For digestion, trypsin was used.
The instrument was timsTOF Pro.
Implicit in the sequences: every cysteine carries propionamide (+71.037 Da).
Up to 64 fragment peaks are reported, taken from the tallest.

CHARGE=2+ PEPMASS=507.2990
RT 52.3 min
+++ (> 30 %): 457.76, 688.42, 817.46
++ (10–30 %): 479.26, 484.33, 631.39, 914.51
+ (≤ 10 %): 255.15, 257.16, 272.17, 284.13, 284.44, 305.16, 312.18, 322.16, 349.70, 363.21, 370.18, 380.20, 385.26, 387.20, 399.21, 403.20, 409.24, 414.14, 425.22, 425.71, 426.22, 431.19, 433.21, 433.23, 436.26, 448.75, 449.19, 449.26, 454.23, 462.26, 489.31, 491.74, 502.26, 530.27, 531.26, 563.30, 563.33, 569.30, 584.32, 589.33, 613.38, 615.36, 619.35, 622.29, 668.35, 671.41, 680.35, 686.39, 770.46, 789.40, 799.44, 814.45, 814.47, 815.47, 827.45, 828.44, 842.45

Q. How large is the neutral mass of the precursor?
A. 1012.583 Da [(m/z − 1.00728) × 2].

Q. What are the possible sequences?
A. VPEGFVIPR
How sure: 99%

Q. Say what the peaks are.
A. 255.15: y2-17, 272.17: y2, 284.13: PEG internal, 385.26: y3, 409.24: y7^2, 433.21: EGFV internal, 448.75: y8-18^2, 457.76: y8^2, 484.33: y4, 530.27: b5, 631.39: y5, 688.42: y6, 799.44: y7-18, 817.46: y7, 914.51: y8